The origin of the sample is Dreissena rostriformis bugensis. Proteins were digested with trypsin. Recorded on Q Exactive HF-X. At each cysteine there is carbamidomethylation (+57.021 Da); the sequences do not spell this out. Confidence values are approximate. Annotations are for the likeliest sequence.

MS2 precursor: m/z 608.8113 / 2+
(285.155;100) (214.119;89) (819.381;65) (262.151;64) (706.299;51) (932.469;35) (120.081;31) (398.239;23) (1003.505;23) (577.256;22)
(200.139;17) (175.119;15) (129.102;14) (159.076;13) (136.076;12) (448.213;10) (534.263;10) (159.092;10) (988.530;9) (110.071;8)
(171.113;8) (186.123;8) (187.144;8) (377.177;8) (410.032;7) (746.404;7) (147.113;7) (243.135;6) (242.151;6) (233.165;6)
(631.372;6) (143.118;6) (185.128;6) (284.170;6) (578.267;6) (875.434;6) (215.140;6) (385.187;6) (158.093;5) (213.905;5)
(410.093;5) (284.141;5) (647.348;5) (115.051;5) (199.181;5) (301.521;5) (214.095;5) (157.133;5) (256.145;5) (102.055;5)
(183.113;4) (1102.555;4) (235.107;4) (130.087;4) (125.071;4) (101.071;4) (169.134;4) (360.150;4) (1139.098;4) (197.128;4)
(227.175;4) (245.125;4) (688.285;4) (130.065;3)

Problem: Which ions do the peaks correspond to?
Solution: 175.119 (y1), 262.151 (y2), 377.177 (y3), 448.213 (y4), 577.256 (y5), 706.299 (y6), 819.381 (y7), 932.469 (y8), 1003.505 (y9), 115.051 (b1), 214.119 (b2), 285.155 (b3), 398.239 (b4), 158.093 (y1-NH3), 245.125 (y2-NH3), 360.150 (y3-NH3), 688.285 (y6-H2O), 186.123 (a2), 143.118 (internal VA-CO), 157.133 (internal AL-CO), 171.113 (internal VA), 185.128 (internal AL), 199.181 (internal LI-CO), 215.140 (internal IE-CO), 227.175 (internal LI), 243.135 (internal IE), 102.055 (imm(E))

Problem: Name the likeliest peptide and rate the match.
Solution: [+43.0058]-AVALIEEADSR
Certainty: 90%
Alternatives: none

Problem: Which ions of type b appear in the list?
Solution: b1, b2, b3 and b4.

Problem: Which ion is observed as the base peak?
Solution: The signal at m/z 285.155 corresponds to b3, namely the first 3 residues (AVA), charge 1+.

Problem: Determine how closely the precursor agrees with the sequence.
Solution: Theoretical m/z 608.8120; mass error -1.2 ppm.